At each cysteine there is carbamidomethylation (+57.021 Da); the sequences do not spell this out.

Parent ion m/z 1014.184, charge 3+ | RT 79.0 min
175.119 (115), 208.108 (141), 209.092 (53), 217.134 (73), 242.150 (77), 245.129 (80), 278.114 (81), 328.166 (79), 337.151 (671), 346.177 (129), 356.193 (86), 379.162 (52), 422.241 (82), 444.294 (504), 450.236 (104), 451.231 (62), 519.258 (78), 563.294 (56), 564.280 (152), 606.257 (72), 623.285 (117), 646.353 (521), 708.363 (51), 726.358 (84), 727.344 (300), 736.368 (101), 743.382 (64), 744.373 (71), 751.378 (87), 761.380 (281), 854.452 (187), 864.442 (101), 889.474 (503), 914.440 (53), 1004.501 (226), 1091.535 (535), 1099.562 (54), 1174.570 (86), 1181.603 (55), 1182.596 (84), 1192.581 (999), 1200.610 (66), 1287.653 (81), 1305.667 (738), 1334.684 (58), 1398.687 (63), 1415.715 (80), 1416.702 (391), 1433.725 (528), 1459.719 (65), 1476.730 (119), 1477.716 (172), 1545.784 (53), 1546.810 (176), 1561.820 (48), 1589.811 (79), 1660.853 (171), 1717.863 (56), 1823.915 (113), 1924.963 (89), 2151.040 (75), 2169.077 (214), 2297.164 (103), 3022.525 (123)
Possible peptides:
  QPQLNYKPFTYNIQLTSDKDSDAVVR: secure, 99%
Modifications: none
Explained intensity: 90%
Bond coverage: 17 of 25
Protein: Hemocyanin C-terminal domain-containing protein (g.40487, A0A1B6GPL6)
Position in protein: 28-53
Order not fixed by the main ion series: Q1-L4, N5-Y6, P8-F9, S21-D22, A23-V25
Annotated peaks:
y1: 175.119
b2-H2O: 208.108
b2-NH3: 209.092
int PF-CO: 217.134
int QL: 242.150
int PF: 245.129
int NY: 278.114
int PFT-H2O: 328.166
b3-NH3: 337.151
int PFT: 346.177
int QLN: 356.193
int TYN: 379.162
y4: 444.294
b4-NH3: 450.236
int QLNY: 519.258
b5-H2O: 563.294
b5-NH3: 564.280
int PFTYN: 623.285
y6: 646.353
y13-H2O++: 708.363
b6-H2O: 726.358
b6-NH3: 727.344
int PFTYNI: 736.368
b6: 744.373
y7: 761.380
b7-H2O: 854.452
y8: 889.474
y9: 1004.501
y10: 1091.535
b9-NH3: 1099.562
y11-H2O: 1174.570
y11: 1192.581
b10-NH3: 1200.610
y22++: 1287.653
y12: 1305.667
y13-H2O: 1415.715
y13-NH3: 1416.702
y13: 1433.725
b12-H2O: 1476.730
b12-NH3: 1477.716
y14: 1546.810
b13-H2O: 1589.811
y15: 1660.853
b14-H2O: 1717.863
y16: 1823.915
y17: 1924.963
y19: 2169.077
y20: 2297.164

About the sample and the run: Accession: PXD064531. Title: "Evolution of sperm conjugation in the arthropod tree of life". Recorded for this sample: organism: Cuerna striata; material: spermatostyles (pooled from several males); extract: SDS-PAGE gel slice, in-gel tryptic digest; fraction: gel slice 3. The protein sample was treated with trypsin for digestion. The instrument in this experiment was Orbitrap Fusion Lumos.